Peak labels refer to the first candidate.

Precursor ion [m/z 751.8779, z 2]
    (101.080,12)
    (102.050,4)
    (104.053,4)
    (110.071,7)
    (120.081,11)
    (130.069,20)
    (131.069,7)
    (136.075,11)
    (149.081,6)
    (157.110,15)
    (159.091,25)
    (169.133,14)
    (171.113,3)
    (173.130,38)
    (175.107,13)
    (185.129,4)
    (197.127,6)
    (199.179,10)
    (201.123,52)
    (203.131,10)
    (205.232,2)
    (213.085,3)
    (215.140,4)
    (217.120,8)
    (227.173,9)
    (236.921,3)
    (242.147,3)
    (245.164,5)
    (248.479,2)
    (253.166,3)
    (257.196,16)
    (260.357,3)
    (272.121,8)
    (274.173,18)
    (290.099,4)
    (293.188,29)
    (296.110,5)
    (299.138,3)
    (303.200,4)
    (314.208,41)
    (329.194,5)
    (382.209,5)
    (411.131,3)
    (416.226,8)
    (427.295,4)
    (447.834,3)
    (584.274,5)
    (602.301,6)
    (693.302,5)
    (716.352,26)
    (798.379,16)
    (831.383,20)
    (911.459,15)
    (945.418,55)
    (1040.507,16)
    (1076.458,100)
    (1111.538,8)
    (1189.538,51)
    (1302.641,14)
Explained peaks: 104.053 is immonium M; 157.110 is y1-H2O; 159.091 is immonium W; 173.130 is a2; 201.123 is b2; 314.208 is b3; 329.194 is y3; 416.226 is y4; 427.295 is b4; 602.301 is y5; 716.352 is y6; 831.383 is y7; 945.418 is y8; 1076.458 is y9; 1189.538 is y10; 1302.641 is y11
Hits:
1. SLLLMNDNWSGPR 99%
Modifications: none | Monoisotopic mass: 1501.7347 Da | Intensity explained: 57%

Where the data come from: The sample analysed here came from Acipenser baerii. Proteolysis was carried out with trypsin. The mass spectrometer was Orbitrap Exploris 480.